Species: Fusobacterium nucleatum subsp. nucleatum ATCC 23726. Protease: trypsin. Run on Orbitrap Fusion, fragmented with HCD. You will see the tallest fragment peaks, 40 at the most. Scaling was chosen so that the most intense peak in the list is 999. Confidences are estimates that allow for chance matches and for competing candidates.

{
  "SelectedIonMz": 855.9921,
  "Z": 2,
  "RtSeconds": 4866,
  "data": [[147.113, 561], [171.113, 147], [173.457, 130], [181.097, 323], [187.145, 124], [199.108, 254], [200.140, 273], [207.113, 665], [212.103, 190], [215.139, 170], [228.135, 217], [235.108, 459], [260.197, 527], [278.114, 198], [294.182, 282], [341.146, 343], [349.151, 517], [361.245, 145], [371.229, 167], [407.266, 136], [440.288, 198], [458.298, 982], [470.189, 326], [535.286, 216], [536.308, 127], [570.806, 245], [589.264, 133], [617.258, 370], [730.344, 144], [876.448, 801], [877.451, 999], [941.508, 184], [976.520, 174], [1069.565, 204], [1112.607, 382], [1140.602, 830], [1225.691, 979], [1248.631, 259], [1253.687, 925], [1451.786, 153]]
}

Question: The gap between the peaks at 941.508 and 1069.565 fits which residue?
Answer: The gap comes to 128.057. The residue that fits is glutamine (Q), residue mass 128.059.

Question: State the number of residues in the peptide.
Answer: 15 amino acid residues.

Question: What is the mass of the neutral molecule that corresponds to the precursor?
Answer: A neutral mass of 1709.970 Da follows from (m/z − 1.00728) × 2.

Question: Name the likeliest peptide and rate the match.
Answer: ITDENRIVQALPTIK [99%]

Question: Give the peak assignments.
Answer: 147.113 = y1, 187.145 = a2, 215.139 = b2, 260.197 = y2, 361.245 = y3, 440.288 = y4-H2O, 458.298 = y4, 535.286 = b9(2+), 570.806 = b10(2+), 941.508 = b8, 1069.565 = b9, 1112.607 = a10, 1140.602 = b10, 1225.691 = a11, 1253.687 = b11, 1451.786 = b13
Probable co-eluting peptide: AYNLGSQVPNEEFIK, 2+, precursor 854.93. Ions: 235.108 = b2, 349.151 = b3, 407.266 = y3, 536.308 = y4, 876.448 = y7